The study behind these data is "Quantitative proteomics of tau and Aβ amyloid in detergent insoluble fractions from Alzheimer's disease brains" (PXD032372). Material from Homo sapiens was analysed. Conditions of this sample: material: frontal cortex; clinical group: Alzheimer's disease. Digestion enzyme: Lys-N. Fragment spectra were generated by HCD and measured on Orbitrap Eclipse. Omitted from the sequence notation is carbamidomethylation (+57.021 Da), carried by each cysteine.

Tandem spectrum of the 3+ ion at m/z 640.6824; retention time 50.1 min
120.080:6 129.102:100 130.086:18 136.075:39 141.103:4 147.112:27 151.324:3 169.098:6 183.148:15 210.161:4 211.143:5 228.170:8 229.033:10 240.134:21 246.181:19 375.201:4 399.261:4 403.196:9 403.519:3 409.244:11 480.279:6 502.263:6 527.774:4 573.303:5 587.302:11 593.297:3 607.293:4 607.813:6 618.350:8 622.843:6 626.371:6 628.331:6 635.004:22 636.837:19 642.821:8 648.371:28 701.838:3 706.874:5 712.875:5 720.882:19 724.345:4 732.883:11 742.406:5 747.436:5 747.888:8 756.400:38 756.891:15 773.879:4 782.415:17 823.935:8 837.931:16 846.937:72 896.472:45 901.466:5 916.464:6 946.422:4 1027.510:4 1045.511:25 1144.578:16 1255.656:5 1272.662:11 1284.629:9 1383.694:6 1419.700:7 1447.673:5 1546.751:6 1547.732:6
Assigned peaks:
147.11	y1+ +K
246.18	y2+ +V
409.24	y3+ +Y
480.28	y4+ +A
648.37	y6+ +PA
747.44	y7+ +V
618.35	y11++
732.88	y13++ +ND
782.42	y14++ +V
846.94	y15++ +E
896.47	y16++ +V
228.17	b2+ +KV
587.30	b10++
1272.66	b11+ +V
636.84	b11++
720.88	b13++ +PA
756.40	b14++ +A
837.93	b15++ +Y
129.10	y1-H2O+
130.09	y1-NH3+
210.16	b2-H2O+
211.14	b2-NH3+
747.89	b14-NH3++
635.00	parent-NH3+++
141.10	int PA-CO
169.10	int PA
240.13	int PAA
403.20	int PAAY
502.26	int PAAYV
120.08	F immonium
136.08	Y immonium
Suggested sequence: KVEVNDRQGFVPAAYVK - firm, 99%
Modifications: none
Error: -0.6 ppm
Backbone bonds with an ion: 11 of 16
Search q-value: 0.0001
Protein match: Spectrin alpha chain, non-erythrocytic 1 (SPTAN1, Q13813)
Species: Homo sapiens
Precursor neutral mass: 1919.025 Da
Residues whose order the peaks leave open: N5-D6, R7-F10, P12-A13